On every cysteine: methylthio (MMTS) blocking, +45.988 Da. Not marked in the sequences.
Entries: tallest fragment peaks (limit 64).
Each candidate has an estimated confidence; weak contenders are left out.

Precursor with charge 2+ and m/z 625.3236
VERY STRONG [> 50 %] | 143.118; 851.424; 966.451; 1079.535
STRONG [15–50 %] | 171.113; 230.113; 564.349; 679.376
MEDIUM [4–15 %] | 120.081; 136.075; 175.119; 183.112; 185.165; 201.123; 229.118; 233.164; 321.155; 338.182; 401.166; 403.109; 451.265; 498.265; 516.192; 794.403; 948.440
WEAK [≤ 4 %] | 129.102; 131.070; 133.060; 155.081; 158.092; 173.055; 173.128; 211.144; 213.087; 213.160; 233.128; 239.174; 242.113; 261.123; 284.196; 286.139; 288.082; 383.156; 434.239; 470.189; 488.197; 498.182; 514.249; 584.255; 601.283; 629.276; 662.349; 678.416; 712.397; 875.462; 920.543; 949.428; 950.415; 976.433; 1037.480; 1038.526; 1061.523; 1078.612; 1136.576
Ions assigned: 175.119 is y1 +R, 338.182 is y2 +Y, 451.265 is y3 +I, 564.349 is y4 +I, 679.376 is y5 +D, 794.403 is y6 +D, 851.424 is y7 +G, 966.451 is y8 +D, 1079.535 is y9 +I, 171.113 is b2 +AV, 284.196 is b3 +I, 158.092 is y1-NH3, 321.155 is y2-NH3, 434.239 is y3-NH3, 662.349 is y5-NH3, 948.440 is y8-H2O, 949.428 is y8-NH3, 1061.523 is y9-H2O, 143.118 is a2, 173.055 is internal-DG, 185.165 is internal-VI-CO, 201.123 is internal-ID-CO, 213.160 is internal-VI, 229.118 is internal-ID, 286.139 is internal-IDG, 288.082 is internal-DGD, 401.166 is internal-IDGD, 403.109 is internal-DGDD, 136.075 is Y immonium
Top hit: AVIDGDDIIYR, probability 99%
Calculated monoisotopic mass: 1248.6350 Da
Bond coverage: 9 of 10
Termini: one end was not made by the enzyme

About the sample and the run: Sample origin: Marchantia polymorpha. The peptides result from digestion with trypsin. Instrument: Orbitrap Exploris 480, HCD.